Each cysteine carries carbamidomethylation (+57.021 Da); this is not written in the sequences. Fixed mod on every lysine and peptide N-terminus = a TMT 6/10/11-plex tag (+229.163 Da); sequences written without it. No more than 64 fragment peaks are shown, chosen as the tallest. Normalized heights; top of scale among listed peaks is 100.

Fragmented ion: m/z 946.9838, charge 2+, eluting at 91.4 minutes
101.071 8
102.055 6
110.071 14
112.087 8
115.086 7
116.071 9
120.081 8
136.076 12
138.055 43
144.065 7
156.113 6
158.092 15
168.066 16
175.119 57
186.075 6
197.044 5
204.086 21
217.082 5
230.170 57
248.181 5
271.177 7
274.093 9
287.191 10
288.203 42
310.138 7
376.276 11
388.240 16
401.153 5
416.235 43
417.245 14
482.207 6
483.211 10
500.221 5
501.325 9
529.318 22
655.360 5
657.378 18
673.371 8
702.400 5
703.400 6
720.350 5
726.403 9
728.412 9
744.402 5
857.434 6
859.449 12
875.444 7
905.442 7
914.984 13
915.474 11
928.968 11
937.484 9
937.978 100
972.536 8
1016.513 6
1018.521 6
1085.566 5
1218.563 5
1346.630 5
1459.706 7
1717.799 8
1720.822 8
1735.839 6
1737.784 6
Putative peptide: GELQAM(ox)LGQSSEELR
Match confidence: high, 99%
Modifications: oxidation on M6 | Chemical formula: C75[13C]4H134N21[15N]O29S | Calculated mass: 1891.9512 Da | Precursor mass error: +1.0 ppm | Matched intensity: 60% | Backbone bonds with an ion: 11 of 14 | Residues the ladder does not order: G8-Q9, S10-E12
Identified fragments: {"101.071": "imm. Q", "102.055": "imm. E", "112.087": "imm. R-NH3", "158.092": "y1-NH3", "175.119": "y1", "217.082": "int. SE", "230.170": "cleaved tag", "271.177": "y2-NH3", "287.191": "b1", "288.203": "y2", "388.240": "a2", "416.235": "b2", "417.245": "y3", "501.325": "a3", "529.318": "b3", "657.378": "b4", "720.350": "y6", "728.412": "b5", "857.434": "b6-H2O", "875.444": "b6", "905.442": "y8", "914.984": "parent-CH4SO^2+", "937.978": "parent-H2O^2+", "1018.521": "y9", "1218.563": "y11-H2O", "1346.630": "y12-H2O", "1459.706": "b12-NH3"}

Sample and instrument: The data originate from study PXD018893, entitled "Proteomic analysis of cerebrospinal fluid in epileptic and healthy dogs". Sample source (organism): Canis lupus familiaris. Sample details: material: cerebrospinal fluid. Protein digestion was performed with trypsin. Source instrument: Q Exactive Plus.